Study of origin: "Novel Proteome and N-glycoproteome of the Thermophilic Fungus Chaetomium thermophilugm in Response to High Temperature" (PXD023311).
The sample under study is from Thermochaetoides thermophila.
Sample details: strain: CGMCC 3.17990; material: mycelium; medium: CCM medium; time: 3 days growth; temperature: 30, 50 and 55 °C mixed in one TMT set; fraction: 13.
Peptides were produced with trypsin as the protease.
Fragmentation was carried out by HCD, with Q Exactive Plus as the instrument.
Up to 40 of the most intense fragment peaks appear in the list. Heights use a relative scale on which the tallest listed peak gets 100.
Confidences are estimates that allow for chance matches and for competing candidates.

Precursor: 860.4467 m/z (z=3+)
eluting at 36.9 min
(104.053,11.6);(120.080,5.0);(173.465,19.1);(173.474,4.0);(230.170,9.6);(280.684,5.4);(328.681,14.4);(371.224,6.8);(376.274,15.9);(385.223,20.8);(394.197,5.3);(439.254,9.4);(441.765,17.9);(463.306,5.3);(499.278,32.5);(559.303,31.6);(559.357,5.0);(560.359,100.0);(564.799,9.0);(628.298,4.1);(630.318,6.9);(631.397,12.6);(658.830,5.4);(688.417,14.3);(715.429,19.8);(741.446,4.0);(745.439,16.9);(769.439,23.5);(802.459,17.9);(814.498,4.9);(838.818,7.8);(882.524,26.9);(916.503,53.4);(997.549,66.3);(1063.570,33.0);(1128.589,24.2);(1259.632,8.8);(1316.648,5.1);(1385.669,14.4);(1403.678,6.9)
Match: (+229.16)-QSNPLLDMMGSLFGGGGGAPSK(+229.16)
Probability correct: 99%
Formula: C106[13C]8H185N27[15N]2O34S2; Theoretical neutral mass: 2578.3289 Da; Error: -4.1 ppm; Intensity explained: 74%; Bonds covered: 17 of 21; Organism: Chaetomium thermophilum; Observed mass: 2578.318 Da; Stretches of unproven order: Q1-N3, P4-L5
Peak labels:
(104.053,11.6) (M immonium);(120.080,5.0) (F immonium);(173.465,19.1) (?);(173.474,4.0) (?);(230.170,9.6) (cleaved tag);(280.684,5.4) (y3++);(328.681,14.4) (?);(371.224,6.8) (?);(376.274,15.9) (y1);(385.223,20.8) (?);(394.197,5.3) (?);(439.254,9.4) (internal PLLD);(441.765,17.9) (?);(463.306,5.3) (y2);(499.278,32.5) (?);(559.303,31.6) (b3);(559.357,5.0) (?);(560.359,100.0) (y3);(564.799,9.0) (?);(628.298,4.1) (?);(630.318,6.9) (?);(631.397,12.6) (y4);(658.830,5.4) (?);(688.417,14.3) (y5);(715.429,19.8) (?);(741.446,4.0) (a5);(745.439,16.9) (y6);(769.439,23.5) (b5);(802.459,17.9) (y7);(814.498,4.9) (?);(838.818,7.8) (?);(882.524,26.9) (b6);(916.503,53.4) (y9);(997.549,66.3) (b7);(1063.570,33.0) (y10);(1128.589,24.2) (b8);(1259.632,8.8) (b9);(1316.648,5.1) (b10);(1385.669,14.4) (b11-H2O);(1403.678,6.9) (b11)